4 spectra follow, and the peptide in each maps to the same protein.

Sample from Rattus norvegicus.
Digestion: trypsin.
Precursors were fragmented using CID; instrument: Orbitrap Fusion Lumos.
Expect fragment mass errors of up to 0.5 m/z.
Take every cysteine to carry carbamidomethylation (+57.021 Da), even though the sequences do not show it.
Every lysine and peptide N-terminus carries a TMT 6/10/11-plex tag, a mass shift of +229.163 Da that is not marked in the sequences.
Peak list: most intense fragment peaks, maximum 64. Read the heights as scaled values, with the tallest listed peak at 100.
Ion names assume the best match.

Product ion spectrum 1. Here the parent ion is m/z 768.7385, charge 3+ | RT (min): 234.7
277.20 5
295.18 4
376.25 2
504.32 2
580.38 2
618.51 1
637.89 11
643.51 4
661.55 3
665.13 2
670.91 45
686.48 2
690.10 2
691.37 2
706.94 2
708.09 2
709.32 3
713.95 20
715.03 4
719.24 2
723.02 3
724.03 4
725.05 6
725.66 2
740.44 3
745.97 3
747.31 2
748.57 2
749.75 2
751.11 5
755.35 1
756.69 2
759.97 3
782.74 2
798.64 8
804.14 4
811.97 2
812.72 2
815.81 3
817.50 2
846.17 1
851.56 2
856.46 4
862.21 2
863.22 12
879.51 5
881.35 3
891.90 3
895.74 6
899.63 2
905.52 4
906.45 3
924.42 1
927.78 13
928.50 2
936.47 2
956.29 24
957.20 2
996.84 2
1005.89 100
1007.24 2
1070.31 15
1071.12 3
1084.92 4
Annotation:
  295.18 y2 +EF
  580.38 y5 +EGV
  709.32 y6 +E
  856.46 y7 +F
  643.51 b7 2+
  725.05 b8 2+ +Y
  798.64 b9 2+ +F
  863.22 b10 2+ +E
  927.78 b11 2+ +E
  956.29 b12 2+ +G
  1005.89 b13 2+ +V
  670.91 b13 3+
  1070.31 b14 2+ +E
  277.20 y2-H2O
  376.25 y3-H2O
Possible peptides:
* LEKVDLEYFEEGVEF, almost certain

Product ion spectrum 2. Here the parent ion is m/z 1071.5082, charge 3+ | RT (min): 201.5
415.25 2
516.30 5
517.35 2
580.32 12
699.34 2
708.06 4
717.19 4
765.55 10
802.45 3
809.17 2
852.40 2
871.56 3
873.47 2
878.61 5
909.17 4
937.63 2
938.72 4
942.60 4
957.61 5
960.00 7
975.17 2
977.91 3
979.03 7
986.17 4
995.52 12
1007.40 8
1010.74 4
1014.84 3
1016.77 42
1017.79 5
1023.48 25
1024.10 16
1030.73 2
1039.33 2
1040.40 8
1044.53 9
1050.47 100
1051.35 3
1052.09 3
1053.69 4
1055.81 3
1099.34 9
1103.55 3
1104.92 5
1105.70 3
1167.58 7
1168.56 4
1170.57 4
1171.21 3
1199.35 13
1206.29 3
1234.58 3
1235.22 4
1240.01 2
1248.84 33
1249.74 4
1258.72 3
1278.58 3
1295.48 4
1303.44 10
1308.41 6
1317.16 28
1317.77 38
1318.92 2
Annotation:
  580.32 y5
  873.47 y8 +GVH
  1167.58 y10 +YM
  1099.34 y20 2+
  1206.29 y22 2+ +VD
  802.45 b6
  1258.72 b10
  909.17 b15 2+
  937.63 b16 2+ +G
  1023.48 b18 2+ +GD
  1170.57 b20 2+ +YM
  1199.35 b21 2+ +G
  1248.84 b22 2+ +V
  1317.16 b23 2+ +H
  765.55 b12 2+ or y21-H2O 3+
  1016.77 b27 3+ or b8
  1168.56 y10 M+1
Possible peptides:
* ASEVGEVDLERDSSLGGDYMGVHPM[Oxidation]GLF, highly likely

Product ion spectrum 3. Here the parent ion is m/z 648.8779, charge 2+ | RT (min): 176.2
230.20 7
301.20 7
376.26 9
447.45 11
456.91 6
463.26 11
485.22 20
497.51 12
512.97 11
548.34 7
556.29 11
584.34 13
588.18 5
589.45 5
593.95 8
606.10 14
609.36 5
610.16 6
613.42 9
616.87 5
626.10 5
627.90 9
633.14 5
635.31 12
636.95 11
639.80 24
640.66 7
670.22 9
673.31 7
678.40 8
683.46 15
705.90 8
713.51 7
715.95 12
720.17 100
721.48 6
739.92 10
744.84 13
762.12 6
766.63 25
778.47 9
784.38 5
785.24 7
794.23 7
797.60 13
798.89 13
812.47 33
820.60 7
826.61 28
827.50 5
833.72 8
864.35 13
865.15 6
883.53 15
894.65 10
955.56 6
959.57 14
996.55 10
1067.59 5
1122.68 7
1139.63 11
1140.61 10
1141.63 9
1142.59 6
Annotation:
  485.22 y3 +FYR
  883.53 y7
  996.55 y8 +L
  301.20 b1 +A
  584.34 b4 +LGL
  683.46 b5 +V
  812.47 b6 +E
  959.57 b7 +F
  1122.68 b8 +Y
  639.80 precursor-H2O 2+
Possible peptides:
* ALGLVEFYR, almost certain

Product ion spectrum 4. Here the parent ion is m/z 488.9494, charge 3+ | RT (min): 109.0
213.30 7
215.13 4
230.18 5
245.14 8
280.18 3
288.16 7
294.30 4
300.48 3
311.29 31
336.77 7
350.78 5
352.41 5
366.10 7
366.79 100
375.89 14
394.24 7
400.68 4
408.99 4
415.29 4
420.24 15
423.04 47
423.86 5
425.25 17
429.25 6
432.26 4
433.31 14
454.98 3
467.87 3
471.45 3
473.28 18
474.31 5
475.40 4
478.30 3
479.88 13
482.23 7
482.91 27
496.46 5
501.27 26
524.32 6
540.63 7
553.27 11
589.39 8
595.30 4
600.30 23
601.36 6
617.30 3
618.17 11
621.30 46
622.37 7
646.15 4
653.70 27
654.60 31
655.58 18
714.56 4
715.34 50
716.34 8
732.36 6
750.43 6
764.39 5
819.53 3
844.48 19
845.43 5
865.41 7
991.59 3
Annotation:
  288.16 y2 +IR
  425.25 y3 +H
  524.32 y4 +V
  621.30 y5 +P
  311.29 y5 2+
  750.43 y6 +E
  375.89 y6 2+
  865.41 y7 +D
  433.31 y7 2+
  501.27 b3 +SAL
  600.30 b4 +V
  715.34 b5 +D
  844.48 b6 +E
  423.04 b6 2+
  589.39 b9 2+ +PVH
  732.36 y6-H2O
  366.79 y6-H2O 2+
  473.28 a3
  601.36 b4 M+1
  622.37 y5 M+1
  716.34 b5 M+1
  845.43 b6 M+1
Possible peptides:
* SALVDEPVHIR, almost certain

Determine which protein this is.
Bile acid-CoA:amino acid N-acyltransferase (Baat, Q63276).

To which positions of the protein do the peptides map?
SALVDEPVHIR (10-20), ASEVGEVDLERDSSLGGDYMGVHPMGLF (52-79), LEKVDLEYFEEGVEF (203-217), ALGLVEFYR (289-297).

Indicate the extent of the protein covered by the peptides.
The covered part amounts to 63 of 420 residues (15%).